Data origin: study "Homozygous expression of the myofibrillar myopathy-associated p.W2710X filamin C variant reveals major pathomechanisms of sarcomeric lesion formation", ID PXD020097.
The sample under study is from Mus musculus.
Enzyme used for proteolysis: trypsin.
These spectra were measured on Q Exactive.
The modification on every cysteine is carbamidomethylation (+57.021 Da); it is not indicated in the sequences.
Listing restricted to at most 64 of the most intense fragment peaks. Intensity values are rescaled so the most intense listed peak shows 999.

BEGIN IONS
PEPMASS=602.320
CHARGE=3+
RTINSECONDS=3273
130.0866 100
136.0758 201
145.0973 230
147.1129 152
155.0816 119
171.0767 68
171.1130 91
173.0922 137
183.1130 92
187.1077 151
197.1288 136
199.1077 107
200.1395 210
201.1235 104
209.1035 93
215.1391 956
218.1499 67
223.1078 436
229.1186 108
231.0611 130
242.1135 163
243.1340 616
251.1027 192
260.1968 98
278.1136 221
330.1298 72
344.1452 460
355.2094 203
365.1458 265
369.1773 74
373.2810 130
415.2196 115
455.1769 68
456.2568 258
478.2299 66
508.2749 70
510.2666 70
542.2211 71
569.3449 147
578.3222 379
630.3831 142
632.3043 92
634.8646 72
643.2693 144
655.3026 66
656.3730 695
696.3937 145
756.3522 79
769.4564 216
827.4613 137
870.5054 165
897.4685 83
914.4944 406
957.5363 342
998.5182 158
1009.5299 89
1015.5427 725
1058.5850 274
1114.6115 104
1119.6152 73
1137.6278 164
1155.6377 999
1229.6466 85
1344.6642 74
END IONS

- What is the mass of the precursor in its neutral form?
  From (m/z − 1.00728) × 3 we get 1803.938 Da.

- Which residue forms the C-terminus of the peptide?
  K = lysine.

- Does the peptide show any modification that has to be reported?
  Negative.

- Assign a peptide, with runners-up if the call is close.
  ATSYNLPTSTLSLTHAK
Est. probability: 99%

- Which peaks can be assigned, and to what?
  - 147.1129: y1
- 218.1499: y2
- 355.2094: y3
- 456.2568: y4
- 569.3449: y5
- 656.3730: y6
- 769.4564: y7
- 870.5054: y8
- 957.5363: y9
- 1058.5850: y10
- 1155.6377: y11
- 578.3222: y11(2+)
- 634.8646: y12(2+)
- 173.0922: b2
- 130.0866: y1-NH3
- 200.1395: y2-H2O
- 201.1235: y2-NH3
- 1137.6278: y11-H2O
- 155.0816: b2-H2O
- 242.1135: b3-H2O
- 632.3043: b6-H2O
- 145.0973: a2
- 171.1130: internal PT-CO
- 197.1288: internal TL-H2O
- 199.1077: internal PT
- 209.1035: internal HA
- 215.1391: internal TL
- 223.1078: internal SY-CO
- 251.1027: internal SY
- 278.1136: internal YN
- 365.1458: internal SYN
- 478.2299: internal SYNL
- 136.0758: Imm-Y

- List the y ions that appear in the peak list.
  y1, y2, y3, y4, y5, y6, y7, y8, y9, y10, y11 and y12.

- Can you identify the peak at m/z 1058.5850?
  The signal at m/z 1058.5850 is annotated y10: the last 10 residues (TSTLSLTHAK), charge 1+.

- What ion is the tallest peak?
  The ion y11 accounts for m/z 1155.6377: the last 11 residues (PTSTLSLTHAK), charge 1+.

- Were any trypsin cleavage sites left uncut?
  The peptide contains none.